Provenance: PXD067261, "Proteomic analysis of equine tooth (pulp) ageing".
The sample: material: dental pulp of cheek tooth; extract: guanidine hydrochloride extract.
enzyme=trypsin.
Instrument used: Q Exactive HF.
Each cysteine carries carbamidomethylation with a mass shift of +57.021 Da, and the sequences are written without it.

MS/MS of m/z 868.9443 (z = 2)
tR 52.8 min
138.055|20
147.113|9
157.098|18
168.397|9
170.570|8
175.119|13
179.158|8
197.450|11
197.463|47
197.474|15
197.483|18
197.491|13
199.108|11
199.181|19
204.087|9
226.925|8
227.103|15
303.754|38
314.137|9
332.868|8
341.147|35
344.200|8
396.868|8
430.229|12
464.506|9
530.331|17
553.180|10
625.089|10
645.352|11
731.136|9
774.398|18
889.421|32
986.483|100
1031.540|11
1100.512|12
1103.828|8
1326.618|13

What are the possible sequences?
IIPSPENPN(+0.98)EDILER
Match probability: 99%

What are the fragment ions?
y1 = 175.119, y4 = 530.331, y5 = 645.352, y6 = 774.398, y7 = 889.421, y8 = 986.483, y9 = 1100.512, y11 = 1326.618, a2 = 199.181, internal SPE = 314.137, internal PEN = 341.147

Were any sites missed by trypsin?
No.

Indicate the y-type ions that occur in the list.
y1, y4, y5, y6, y7, y8, y9 and y11.

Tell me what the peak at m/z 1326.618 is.
The ion y11 gives the peak at m/z 1326.618; it corresponds to the last 11 residues (PENPNEDILER), charge 1+.